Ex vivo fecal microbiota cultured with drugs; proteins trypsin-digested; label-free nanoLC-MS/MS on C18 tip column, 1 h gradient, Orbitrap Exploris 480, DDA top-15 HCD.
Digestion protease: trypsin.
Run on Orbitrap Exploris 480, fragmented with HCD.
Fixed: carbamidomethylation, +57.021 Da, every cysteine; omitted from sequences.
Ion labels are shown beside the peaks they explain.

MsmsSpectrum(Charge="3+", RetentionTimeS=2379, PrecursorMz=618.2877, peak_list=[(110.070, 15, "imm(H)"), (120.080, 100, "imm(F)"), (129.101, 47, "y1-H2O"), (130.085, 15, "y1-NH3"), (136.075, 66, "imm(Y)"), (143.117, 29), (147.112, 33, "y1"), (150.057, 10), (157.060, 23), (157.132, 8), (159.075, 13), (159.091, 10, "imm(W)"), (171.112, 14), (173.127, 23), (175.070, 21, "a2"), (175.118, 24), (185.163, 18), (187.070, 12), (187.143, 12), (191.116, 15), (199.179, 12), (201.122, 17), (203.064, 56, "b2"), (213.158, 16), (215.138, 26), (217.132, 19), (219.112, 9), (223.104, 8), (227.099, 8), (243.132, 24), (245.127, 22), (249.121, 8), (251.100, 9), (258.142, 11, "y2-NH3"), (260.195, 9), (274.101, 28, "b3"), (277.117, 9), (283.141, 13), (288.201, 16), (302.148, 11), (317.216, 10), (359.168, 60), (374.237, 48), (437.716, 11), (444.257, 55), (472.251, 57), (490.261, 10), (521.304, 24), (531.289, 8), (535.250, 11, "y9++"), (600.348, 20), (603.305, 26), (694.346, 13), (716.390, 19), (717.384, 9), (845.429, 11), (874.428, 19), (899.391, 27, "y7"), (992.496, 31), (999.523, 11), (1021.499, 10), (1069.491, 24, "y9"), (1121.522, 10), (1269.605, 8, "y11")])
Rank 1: SDAFYSLGIGEHDWQK
Match probability: 90%
Other candidates: -
PTMs: none; Formula: C84H117N21O27; Explained intensity: 35%; Backbone bonds with an ion: 6 of 15; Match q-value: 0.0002; Neutral mass: 1851.841 Da
Further peaks fit a co-eluting peptide: IEFEIGEEIR/2 at m/z 617.82, with y1 (175.118), b2 (243.132), y2 (288.201), y5 (603.305), y6 (716.390), y7 (845.429), y8 (992.496)